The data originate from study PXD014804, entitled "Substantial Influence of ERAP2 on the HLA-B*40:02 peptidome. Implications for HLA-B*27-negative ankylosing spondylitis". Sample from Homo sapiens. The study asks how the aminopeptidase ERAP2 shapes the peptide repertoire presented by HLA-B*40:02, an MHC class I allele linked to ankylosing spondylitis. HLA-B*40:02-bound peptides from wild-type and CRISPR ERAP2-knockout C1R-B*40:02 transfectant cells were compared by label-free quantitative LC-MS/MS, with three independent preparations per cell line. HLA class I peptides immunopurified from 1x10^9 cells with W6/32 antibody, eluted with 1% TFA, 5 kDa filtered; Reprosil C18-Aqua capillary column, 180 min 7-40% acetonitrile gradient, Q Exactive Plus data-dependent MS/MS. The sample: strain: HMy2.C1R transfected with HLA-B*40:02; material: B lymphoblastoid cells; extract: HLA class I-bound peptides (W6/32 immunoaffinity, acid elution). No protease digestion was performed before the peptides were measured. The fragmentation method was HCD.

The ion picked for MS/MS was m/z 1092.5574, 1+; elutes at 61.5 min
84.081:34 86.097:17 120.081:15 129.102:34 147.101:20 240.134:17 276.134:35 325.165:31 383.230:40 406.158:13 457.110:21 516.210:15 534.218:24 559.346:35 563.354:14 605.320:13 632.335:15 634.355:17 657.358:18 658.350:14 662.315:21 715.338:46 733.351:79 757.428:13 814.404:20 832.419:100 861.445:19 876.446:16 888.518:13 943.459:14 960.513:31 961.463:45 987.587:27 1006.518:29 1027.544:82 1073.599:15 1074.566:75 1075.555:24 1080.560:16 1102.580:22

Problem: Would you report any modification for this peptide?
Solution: No modification to report.

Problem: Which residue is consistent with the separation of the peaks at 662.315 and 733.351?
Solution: The spacing of 71.036 matches alanine (A), whose residue mass is 71.037.

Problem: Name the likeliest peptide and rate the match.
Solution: EEFQKAVEL
Confidence: confident

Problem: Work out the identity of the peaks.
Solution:
84.08,imm(K-NH3)
86.10,imm(L/I)
120.08,imm(F)
276.13,int(FQ)
406.16,b3
516.21,b4-H2O
534.22,b4
559.35,y5
662.32,b5
715.34,b6-H2O
733.35,b6
814.40,b7-H2O
832.42,b7
943.46,b8-H2O
961.46,b8